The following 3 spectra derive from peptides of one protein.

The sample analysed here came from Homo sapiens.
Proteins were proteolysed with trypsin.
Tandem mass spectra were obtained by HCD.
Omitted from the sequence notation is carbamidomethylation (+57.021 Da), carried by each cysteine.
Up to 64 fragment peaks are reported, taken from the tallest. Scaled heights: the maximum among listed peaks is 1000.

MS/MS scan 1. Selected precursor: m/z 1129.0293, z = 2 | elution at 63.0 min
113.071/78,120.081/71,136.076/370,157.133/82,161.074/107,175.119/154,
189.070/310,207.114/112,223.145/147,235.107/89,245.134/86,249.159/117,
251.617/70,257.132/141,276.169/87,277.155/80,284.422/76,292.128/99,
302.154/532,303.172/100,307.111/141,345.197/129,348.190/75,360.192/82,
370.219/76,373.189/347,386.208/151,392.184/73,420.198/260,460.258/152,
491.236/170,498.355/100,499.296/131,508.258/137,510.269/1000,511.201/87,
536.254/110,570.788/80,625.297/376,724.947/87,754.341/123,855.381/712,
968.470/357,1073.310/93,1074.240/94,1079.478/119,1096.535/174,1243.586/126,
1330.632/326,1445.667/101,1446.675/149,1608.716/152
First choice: GMLAYLYDSFQLTEN[Deamidated]SFTR [confident, 99%]
Peaks accounted for:
175.119 → y1
276.169 → y2
510.269 → y4
625.297 → y5
754.341 → y6
855.381 → y7
968.470 → y8
1096.535 → y9
1243.586 → y10
1330.632 → y11
1445.667 → y12
1608.716 → y13
189.070 → b2
302.154 → b3
373.189 → b4
536.254 → b5
161.074 → a2
345.197 → a4
508.258 → a5
207.114 → internal-AY-CO
235.107 → internal-AY
245.134 → internal-ML
249.159 → internal-YL-CO
277.155 → internal-YL
348.190 → internal-LAY
392.184 → internal-LYD
120.081 → imm(F)
136.076 → imm(Y)
1446.675 → y12 isotope

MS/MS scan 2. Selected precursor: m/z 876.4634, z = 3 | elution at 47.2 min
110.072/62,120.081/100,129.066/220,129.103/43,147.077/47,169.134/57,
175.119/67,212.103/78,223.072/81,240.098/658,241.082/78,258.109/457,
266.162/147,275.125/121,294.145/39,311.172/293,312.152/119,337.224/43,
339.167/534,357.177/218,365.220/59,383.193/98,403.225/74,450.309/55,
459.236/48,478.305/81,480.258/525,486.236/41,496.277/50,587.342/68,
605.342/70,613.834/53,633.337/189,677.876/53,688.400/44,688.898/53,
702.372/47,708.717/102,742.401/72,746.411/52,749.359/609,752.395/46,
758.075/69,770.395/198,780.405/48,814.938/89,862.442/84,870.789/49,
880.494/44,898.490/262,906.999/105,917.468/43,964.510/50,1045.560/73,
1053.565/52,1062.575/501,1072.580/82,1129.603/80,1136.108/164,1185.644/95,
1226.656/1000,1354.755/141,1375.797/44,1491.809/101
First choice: EQVFPVDALHHKPGPLLPGDSAFR [confident, 99%]
Peaks accounted for:
175.119 → y1
480.258 → y4
749.359 → y7
862.442 → y8
1072.580 → y10
1129.603 → y11
1226.656 → y12
613.834 → y12++
1354.755 → y13
677.876 → y13++
1491.809 → y14
746.411 → y14++
814.938 → y15++
906.999 → y17++
964.510 → y18++
1062.575 → y20++
1136.108 → y21++
1185.644 → y22++
258.109 → b2
357.177 → b3
898.490 → y17-NH3++
1053.565 → y20-H2O++
240.098 → b2-H2O
241.082 → b2-NH3
339.167 → b3-H2O
486.236 → b4-H2O
870.789 → precursor-NH3+++
266.162 → internal-HK
275.125 → internal-HH
365.220 → internal-PGPL
383.193 → internal-PVDA
478.305 → internal-PGPLL
496.277 → internal-PVDAL
633.337 → internal-PVDALH
110.072 → imm(H)
120.081 → imm(F)

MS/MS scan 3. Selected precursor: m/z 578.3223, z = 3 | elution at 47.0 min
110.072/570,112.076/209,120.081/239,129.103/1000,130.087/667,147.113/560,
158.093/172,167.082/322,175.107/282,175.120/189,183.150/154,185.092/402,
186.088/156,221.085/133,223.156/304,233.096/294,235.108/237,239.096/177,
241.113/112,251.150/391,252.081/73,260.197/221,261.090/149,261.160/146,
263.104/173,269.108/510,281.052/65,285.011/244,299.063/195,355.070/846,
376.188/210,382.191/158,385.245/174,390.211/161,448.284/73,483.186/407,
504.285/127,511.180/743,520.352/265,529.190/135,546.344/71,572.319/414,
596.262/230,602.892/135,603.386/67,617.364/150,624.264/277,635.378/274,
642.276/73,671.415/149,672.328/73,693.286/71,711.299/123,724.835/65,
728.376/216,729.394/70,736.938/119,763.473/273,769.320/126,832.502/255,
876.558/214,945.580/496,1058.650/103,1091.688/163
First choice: EMMHISKLKDFLIK [confident, 99%]
Peaks accounted for:
147.113 → y1
260.197 → y2
520.352 → y4
635.378 → y5
763.473 → y6
876.558 → y7
1091.688 → y9
546.344 → y9++
602.892 → y10++
671.415 → y11++
736.938 → y12++
261.090 → b2
529.190 → b4
642.276 → b5
129.103 → y1-H2O
130.087 → y1-NH3
617.364 → y5-H2O
511.180 → b4-H2O
624.264 → b5-H2O
711.299 → b6-H2O
672.328 → b11-NH3++
728.376 → b12-H2O++
233.096 → a2
572.319 → precursor-H2O+++
223.156 → internal-HI-CO
235.108 → internal-DF-CO
241.113 → internal-MH-CO
251.150 → internal-HI
261.160 → internal-FL
263.104 → internal-DF
269.108 → internal-MH
376.188 → internal-DFL
382.191 → internal-MHI
504.285 → internal-LKDF
110.072 → imm(H)
120.081 → imm(F)

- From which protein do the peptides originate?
  DNA polymerase subunit gamma-2 (POLG2, Q9UHN1).

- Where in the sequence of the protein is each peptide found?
  EQVFPVDALHHKPGPLLPGDSAFR (123-146), GMLAYLYDSFQLTENSFTR (345-363), EMMHISKLKDFLIK (464-477).

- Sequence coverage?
  57 of the 485 residues, or 12%.